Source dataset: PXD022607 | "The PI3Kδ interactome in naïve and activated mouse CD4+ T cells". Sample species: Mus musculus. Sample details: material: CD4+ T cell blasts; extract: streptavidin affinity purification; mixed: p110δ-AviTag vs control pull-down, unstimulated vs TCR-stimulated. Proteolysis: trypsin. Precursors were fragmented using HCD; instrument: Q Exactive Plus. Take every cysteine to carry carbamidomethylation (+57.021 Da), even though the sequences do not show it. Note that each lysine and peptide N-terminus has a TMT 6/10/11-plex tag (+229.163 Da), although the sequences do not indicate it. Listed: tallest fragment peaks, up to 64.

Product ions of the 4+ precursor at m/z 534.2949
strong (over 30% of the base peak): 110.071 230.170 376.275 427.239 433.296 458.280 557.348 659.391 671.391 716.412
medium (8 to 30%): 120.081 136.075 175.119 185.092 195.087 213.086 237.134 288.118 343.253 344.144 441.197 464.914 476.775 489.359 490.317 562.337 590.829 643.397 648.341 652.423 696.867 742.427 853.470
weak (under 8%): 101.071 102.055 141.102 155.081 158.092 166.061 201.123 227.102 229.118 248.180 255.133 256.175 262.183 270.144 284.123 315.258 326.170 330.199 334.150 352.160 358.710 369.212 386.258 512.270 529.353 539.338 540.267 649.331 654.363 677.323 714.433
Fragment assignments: imm(E) = 102.055 | imm(H) = 110.071 | internal GP = 155.081 | internal PD-28 = 185.092 | internal HG = 195.087 | internal DI-28 = 201.123 | internal PD = 213.086 | internal PE = 227.102 | internal DI = 229.118 | whole tag = 230.170 | internal VH = 237.134 | internal APD = 284.123 | a1 = 315.258 | internal PDI = 326.170 | y4(2+) = 330.199 | b1 = 343.253 | internal DID = 344.144 | internal DVH = 352.160 | y5(2+) = 358.710 | y1 = 376.275 | y6(2+) = 427.239 | y2 = 433.296 | internal PDID = 441.197 | b2 = 458.280 | y11(3+) = 464.914 | y7(2+) = 476.775 | a3 = 529.353 | b3-18 = 539.338 | internal PDIDV = 540.267 | b3 = 557.348 | y3 = 562.337 | y9(2+) = 590.829 | a4 = 643.397 | y10(2+) = 648.341 | b4-17 = 654.363 | y4 = 659.391 | b4 = 671.391 | internal PDIDVH = 677.323 | y11(2+) = 696.867 | a5 = 714.433 | y5 = 716.412 | b5 = 742.427 | y6 = 853.470
Possible peptides:
1. LDVNAPDIDVHGPEGK | 99%
Calculated mass: 2133.1472 Da
Matched intensity: 85%
Cleavages seen: 14 of 15
Taxon: Mus musculus
Order not fixed by the main ion series: I8-D9